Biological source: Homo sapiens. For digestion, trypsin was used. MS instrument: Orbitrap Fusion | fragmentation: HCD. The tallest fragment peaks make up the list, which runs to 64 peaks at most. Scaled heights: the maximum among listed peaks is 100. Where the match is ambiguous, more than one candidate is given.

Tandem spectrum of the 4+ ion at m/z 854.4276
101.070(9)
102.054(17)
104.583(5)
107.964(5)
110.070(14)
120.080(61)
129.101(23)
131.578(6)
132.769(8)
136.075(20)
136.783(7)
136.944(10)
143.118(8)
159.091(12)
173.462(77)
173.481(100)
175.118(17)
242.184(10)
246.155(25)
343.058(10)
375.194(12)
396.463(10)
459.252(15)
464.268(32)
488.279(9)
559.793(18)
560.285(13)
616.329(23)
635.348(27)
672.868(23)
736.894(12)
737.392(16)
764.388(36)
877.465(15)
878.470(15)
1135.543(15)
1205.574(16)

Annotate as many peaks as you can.
175.118  y1+ +R
246.155  y2+ +A
375.194  y3+ +E
488.279  y4+ +L
635.348  y5+ +F
764.388  y6+ +E
877.465  y7+ +I
1135.543  y9+ +EE
464.268  b4+
459.252  b8++
559.793  b10++ +SN
616.329  b11++ +L
672.868  b12++ +L
736.894  b13++ +Q
878.470  b16-H2O++
101.070  Q immonium
102.054  E immonium
110.070  H immonium
120.080  F immonium
737.392  b13++ isotope

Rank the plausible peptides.
- GRLHPDLQSNLLQVDSEFTEEEIEFLEAR (confidence 0.99)

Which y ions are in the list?
y1, y2, y3, y4, y5, y6, y7 and y9.

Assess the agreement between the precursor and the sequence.
Against the calculated m/z of 854.4258, the error is +2.2 ppm.

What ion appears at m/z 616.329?
The identity of the m/z 616.329 peak is b11++: the first 11 residues (GRLHPDLQSNL), charge 2+.